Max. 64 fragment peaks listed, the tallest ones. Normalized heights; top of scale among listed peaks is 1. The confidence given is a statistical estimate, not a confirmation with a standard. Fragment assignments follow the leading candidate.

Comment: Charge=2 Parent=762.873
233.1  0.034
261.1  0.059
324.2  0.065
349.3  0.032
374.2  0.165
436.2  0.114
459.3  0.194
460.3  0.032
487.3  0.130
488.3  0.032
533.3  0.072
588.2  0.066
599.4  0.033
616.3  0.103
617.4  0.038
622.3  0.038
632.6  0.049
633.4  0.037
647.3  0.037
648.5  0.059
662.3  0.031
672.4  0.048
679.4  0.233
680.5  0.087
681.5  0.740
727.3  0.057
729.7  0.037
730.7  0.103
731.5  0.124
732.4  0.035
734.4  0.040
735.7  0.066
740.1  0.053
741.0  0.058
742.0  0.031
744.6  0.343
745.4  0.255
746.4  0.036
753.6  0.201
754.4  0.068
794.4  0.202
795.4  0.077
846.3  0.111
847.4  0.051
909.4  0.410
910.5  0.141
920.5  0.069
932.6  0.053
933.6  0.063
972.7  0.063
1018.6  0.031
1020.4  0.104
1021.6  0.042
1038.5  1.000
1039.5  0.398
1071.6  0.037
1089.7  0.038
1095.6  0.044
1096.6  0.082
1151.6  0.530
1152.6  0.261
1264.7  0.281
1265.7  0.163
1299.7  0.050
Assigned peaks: [(349.3, "y3 +TTK"), (436.2, "y4 +S"), (622.3, "y6 +SV"), (679.4, "y7 +G"), (794.4, "y8 +D"), (909.4, "y9 +D"), (1038.5, "y10 +E"), (1151.6, "y11 +I"), (1264.7, "y12 +L"), (681.5, "y13++ +P"), (261.1, "b2 +YP"), (374.2, "b3 +L"), (487.3, "b4 +I"), (616.3, "b5 +E"), (731.5, "b6 +D"), (846.3, "b7 +D"), (1089.7, "b10 +GSV"), (662.3, "y7-NH3"), (1020.4, "y10-H2O"), (1071.6, "b10-H2O"), (233.1, "a2"), (459.3, "a4"), (588.2, "a5"), (753.6, "prec-H2O++"), (488.3, "b4 iso1"), (617.4, "b5 iso1"), (680.5, "y7 iso1"), (732.4, "b6 iso1"), (795.4, "y8 iso1"), (847.4, "b7 iso1"), (910.5, "y9 iso1"), (1021.6, "y10-H2O iso1"), (1039.5, "y10 iso1"), (1152.6, "y11 iso1"), (1265.7, "y12 iso1")]
Best hit: YPLIEDDGSVSTTK, firm
Mods: none | Molecular formula: C66H105N15O26 | Calculated monoisotopic mass: 1523.7355 Da | Cleavages seen: 10 of 13 | Protein match: Valine--tRNA ligase (valS, A0A1M5ZU27) | Protein positions: 205-218 | Taxon: Butyrivibrio fibrisolvens | Precursor neutral mass: 1523.731 Da | Order not shown by the fragments: S9-V10, T12-K14

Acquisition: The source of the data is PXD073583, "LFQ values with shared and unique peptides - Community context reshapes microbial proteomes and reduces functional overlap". Synthetic consortia of gut-derived bacteria were grown as single cultures, pairwise cultures and four-member communities in YCFA medium with wheat straw fiber or fructose as the carbon source. Proteomes of cell pellets and supernatants were profiled to test how community partners, versus carbon source, shape each species' protein abundance and functional overlap. Recorded for this sample: medium: YCFA medium. The sample was digested using trypsin. The spectra were recorded with CID fragmentation. Low-resolution MS/MS; allow 0.5 m/z on fragment masses.